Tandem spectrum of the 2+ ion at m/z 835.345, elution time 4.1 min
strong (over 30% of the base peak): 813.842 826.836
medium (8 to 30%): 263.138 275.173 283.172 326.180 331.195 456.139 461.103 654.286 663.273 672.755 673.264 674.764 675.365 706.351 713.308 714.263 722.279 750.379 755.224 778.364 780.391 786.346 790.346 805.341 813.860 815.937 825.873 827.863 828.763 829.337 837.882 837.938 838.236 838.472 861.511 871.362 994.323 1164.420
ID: unidentified
Measured neutral mass: 1668.675 Da

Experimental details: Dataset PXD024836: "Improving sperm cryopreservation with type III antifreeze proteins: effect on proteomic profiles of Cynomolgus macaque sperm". Conditions of this sample: organism: Macaca fascicularis; material: sperm. The protein sample was treated with trypsin for digestion. Spectra from timsTOF Pro.